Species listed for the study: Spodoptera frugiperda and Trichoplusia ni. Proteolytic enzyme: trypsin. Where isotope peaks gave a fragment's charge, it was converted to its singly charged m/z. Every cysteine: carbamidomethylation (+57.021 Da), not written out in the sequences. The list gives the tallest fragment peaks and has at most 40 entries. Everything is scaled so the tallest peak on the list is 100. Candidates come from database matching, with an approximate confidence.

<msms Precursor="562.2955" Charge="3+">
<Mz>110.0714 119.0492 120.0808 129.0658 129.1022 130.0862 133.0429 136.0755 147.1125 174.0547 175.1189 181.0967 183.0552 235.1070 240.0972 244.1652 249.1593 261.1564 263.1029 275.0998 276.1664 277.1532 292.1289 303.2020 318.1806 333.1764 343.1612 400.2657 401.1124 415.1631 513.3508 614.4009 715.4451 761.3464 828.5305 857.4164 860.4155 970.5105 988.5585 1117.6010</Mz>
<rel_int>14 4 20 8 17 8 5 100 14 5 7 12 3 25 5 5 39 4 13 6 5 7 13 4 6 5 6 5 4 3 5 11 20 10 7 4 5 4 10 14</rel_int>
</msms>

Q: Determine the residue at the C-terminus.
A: The residue is lysine (K).

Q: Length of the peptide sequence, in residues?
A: Residue count: 13.

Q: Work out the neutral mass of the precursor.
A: (m/z − 1.00728) × 3 = 1683.865 Da.

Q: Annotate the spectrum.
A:
147.1125 → y1
244.1652 → y2
400.2657 → y3
513.3508 → y4
614.4009 → y5
715.4451 → y6
828.5305 → y7
988.5585 → y8
1117.6010 → y9
277.1532 → b2
129.1022 → y1-H2O
130.0862 → y1-NH3
249.1593 → a2
292.1289 → int(YQ)
133.0429 → Imm-C(cam)
136.0755 → Imm-Y

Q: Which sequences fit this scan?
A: YIYQECLTTLRPK [confident]

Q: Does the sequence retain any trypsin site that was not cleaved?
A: None present.

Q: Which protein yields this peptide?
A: Regulator of nonsense transcripts 2 (LOC118273613, A0A9R0DAW7, Spodoptera frugiperda), residues 851 to 863; number of other genes with the same peptide: 2.

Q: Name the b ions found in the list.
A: b2.

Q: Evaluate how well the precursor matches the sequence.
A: The computed m/z is 562.2958; the error is therefore -0.4 ppm.